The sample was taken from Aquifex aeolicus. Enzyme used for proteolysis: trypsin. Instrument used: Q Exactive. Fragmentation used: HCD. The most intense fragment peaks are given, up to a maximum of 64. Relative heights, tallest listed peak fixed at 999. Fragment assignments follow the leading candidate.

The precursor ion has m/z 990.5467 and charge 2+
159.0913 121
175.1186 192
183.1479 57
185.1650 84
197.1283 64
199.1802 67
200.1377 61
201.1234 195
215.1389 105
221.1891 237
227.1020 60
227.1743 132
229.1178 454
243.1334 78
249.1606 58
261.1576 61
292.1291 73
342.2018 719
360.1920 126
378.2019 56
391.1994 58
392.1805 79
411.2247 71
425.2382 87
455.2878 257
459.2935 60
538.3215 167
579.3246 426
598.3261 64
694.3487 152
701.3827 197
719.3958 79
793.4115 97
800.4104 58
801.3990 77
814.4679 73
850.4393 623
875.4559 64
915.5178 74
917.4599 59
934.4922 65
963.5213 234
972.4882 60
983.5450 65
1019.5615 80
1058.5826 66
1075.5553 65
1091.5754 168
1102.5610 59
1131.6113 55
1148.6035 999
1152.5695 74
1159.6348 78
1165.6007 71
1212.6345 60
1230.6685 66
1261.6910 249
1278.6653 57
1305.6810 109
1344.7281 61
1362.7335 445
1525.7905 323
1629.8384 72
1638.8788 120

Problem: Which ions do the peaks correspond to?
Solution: {"175.1186": "y1", "197.1283": "internal TI-18", "199.1802": "internal LI-28", "201.1234": "a2", "215.1389": "internal TI", "227.1743": "internal LI", "229.1178": "b2", "342.2018": "b3", "360.1920": "internal LYT-18", "378.2019": "internal LYT", "455.2878": "b4", "579.3246": "y5", "694.3487": "y6", "701.3827": "b6-18", "719.3958": "b6", "793.4115": "y7", "814.4679": "b7-18", "850.4393": "y8", "963.5213": "y9", "1091.5754": "y10", "1148.6035": "y11", "1261.6910": "y12", "1344.7281": "y13-18", "1362.7335": "y13", "1525.7905": "y14", "1638.8788": "y15"}

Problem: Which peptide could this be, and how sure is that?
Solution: DLILYTIGQIGVDGALYR (confidence 99%)

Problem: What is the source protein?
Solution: 3-isopropylmalate dehydratase large subunit (leuC, O67078), residues 176 to 193.